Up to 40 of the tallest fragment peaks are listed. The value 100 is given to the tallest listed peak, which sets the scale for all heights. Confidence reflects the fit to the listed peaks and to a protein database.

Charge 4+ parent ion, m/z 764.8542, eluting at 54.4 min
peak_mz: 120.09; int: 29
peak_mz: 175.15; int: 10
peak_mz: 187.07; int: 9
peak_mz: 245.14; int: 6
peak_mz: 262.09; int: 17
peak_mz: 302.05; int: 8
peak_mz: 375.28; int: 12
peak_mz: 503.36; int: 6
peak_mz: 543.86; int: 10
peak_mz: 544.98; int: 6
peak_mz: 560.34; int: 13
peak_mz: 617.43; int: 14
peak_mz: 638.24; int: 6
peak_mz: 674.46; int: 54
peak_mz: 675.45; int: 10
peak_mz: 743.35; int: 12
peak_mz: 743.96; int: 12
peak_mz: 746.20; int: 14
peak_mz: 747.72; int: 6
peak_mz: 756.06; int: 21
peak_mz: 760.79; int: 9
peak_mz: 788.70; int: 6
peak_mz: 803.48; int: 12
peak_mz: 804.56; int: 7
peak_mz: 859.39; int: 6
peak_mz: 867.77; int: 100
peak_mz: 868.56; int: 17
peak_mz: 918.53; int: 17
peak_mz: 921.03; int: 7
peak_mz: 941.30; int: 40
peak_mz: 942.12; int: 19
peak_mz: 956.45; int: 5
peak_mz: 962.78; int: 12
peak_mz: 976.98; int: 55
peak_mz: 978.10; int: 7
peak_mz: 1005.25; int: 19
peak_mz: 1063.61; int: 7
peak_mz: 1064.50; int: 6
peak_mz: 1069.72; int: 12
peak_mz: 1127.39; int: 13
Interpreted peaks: y1 +R 175.15; y2 +S 262.09; y3 +I 375.28; y4 +Q 503.36; y5 +G 560.34; y6 +G 617.43; y7 +G 674.46; y8 +E 803.48; y9 +D 918.53; y15^2+ 747.72; b9 1063.61; b18^2+ 867.77; b19^2+ +F 941.30; b21^2+ +AG 1005.25; b22^2+ +E 1069.72; b23^2+ +D 1127.39; y2-17 245.14; b15-18^2+ 743.96; Imm-F 120.09; y7 isotope 675.45; y8 isotope 804.56; b9 isotope 1064.50
Suggested sequence: FRGEMTILDGRGGGGGGDFAGEDEGGGQISR isolated at M+1
Chance of being right: 80%
Observed mass: 3055.388 Da (M+1 peak)

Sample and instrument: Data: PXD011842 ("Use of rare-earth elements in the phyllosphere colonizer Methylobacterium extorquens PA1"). The sample analysed here came from Methylorubrum extorquens PA1. Recorded for this sample: strain: PA1; material: bacterial cells. Proteins were digested with trypsin. Setup: Orbitrap Fusion, HCD. Fragment m/z values are accurate only to about 0.5.